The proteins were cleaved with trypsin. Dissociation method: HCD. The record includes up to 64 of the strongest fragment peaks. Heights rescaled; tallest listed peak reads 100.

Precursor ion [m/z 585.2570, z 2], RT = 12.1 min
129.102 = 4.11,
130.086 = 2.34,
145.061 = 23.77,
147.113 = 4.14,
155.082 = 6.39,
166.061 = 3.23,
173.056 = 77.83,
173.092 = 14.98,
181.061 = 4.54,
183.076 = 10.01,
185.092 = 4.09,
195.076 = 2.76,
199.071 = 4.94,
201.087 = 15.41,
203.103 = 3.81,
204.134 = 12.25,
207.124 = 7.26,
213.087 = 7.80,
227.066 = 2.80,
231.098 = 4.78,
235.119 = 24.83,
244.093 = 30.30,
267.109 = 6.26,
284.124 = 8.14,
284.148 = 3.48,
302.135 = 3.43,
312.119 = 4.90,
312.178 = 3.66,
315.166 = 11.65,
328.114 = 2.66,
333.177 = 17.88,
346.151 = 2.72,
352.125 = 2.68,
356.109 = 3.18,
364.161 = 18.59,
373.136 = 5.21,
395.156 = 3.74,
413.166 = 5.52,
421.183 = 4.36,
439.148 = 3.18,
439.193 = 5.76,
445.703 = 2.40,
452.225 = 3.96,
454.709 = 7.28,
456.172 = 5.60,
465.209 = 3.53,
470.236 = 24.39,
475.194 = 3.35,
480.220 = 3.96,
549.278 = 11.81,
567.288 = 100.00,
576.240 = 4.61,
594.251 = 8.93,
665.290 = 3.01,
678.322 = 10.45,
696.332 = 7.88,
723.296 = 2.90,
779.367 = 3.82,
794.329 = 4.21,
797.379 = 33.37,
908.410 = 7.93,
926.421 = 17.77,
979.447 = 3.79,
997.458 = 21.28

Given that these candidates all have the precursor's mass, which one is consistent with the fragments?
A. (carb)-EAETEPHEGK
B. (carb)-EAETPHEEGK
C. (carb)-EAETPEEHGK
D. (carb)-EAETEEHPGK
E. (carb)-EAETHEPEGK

A, namely (carb)-EAETEPHEGK. The b and y ions that match come to 13 for A, 10 for B, 10 for C, 11 for D and 10 for E.

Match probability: 0.99
Matched peaks:
ion	m/z
y1-H2O	129.102
y1-NH3	130.086
a1	145.061
y1	147.113
b1	173.056
int AE-CO	173.092
int AE-H2O	183.076
int AE	201.087
int ET-CO	203.103
y2	204.134
int PH-CO	207.124
int ET-H2O	213.087
int ET	231.098
int PH	235.119
b2	244.093
int HE	267.109
int AET-H2O	284.124
y5++	284.148
int AET	302.135
y3-H2O	315.166
y3	333.177
int EPH-H2O	346.151
int EPH	364.161
b3	373.136
int PHEG	421.183
y4-H2O	452.225
y8-H2O++	454.709
b4-H2O	456.172
int TEPH	465.209
y4	470.236
y5-H2O	549.278
y5	567.288
y6-H2O	678.322
y6	696.332
y7-H2O	779.367
y7	797.379
y8-H2O	908.410
y8	926.421
y9-H2O	979.447
y9	997.458